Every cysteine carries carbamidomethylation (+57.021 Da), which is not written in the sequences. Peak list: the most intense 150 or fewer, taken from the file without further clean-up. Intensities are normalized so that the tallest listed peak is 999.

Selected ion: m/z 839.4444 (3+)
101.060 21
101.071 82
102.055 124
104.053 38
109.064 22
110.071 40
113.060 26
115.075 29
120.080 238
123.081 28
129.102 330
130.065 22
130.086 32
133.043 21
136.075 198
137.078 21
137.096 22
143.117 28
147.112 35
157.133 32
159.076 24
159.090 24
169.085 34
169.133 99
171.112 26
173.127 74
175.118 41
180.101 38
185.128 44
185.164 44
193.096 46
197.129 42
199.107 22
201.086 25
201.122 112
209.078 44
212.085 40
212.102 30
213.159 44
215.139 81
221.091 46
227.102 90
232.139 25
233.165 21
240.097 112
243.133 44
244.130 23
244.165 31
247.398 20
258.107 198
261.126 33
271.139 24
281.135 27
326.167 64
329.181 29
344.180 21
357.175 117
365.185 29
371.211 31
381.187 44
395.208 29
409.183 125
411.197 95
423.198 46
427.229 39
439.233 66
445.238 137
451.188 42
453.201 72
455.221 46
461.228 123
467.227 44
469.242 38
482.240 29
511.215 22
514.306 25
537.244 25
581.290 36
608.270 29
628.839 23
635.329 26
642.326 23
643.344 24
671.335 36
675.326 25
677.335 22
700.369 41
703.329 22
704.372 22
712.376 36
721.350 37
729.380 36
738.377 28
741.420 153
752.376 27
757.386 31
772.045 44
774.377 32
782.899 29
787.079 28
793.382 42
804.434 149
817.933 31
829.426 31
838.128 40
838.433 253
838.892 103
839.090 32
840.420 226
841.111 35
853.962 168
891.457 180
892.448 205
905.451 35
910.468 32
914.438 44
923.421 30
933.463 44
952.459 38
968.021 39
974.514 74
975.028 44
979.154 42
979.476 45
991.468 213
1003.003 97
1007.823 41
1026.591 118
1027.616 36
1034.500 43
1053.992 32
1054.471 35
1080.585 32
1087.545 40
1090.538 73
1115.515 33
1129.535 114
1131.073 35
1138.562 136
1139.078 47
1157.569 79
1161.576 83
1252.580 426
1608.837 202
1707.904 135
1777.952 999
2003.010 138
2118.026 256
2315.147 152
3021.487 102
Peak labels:
| m/z | ion |
|---|---|
| 147.112 | y1 +K |
| 461.228 | y5 |
| 608.270 | y6 +M[+15.9949] |
| 721.350 | y7 +L |
| 891.457 | y9 +GL |
| 1161.576 | y12 +GNV |
| 581.290 | y12++ |
| 2003.010 | y20 |
| 243.133 | b2 +EL |
| 344.180 | b3 +T |
| 129.102 | y1-H2O |
| 130.086 | y1-NH3 |
| 703.329 | y7-H2O |
| 1087.545 | y11-NH3 |
| 326.167 | b3-H2O |
| 738.377 | b8-H2O |
| 1608.837 | b16-NH3 |
| 804.434 | b16-H2O++ |
| 1777.952 | b18-H2O |
| 102.055 | a1 |
| 215.139 | a2 |
| 240.097 | internal-GEA-H2O |
| 258.107 | internal-GEA |
| 271.139 | internal-GNV |
| 329.181 | internal-TGLG |
| 104.053 | M immonium |
| 120.080 | F immonium |
Best candidate: ELTGLGNALKNPFGNVGLLM[+15.9949]GEAGK (high)
Monoisotopic mass: 2515.3105 Da | Backbone bonds with an ion: 9 of 24 | Protein: Very long-chain specific acyl-CoA dehydrogenase, mitochondrial (Acadvl, P50544) | Measured neutral mass: 2515.311 Da | Stretches of unproven order: E1-L2, G4-L5, G6-F13, G14-V16, G17-L18, G21-G24

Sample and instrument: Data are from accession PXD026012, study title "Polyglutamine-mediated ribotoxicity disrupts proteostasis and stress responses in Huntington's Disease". Species in the dataset: Homo sapiens and Mus musculus. Recorded for this sample: method: HCD, Orbitrap MS/MS peak list (MaxQuant). The protease here was trypsin. Fragment peaks have been charge-reduced to 1+ wherever their charge could be determined.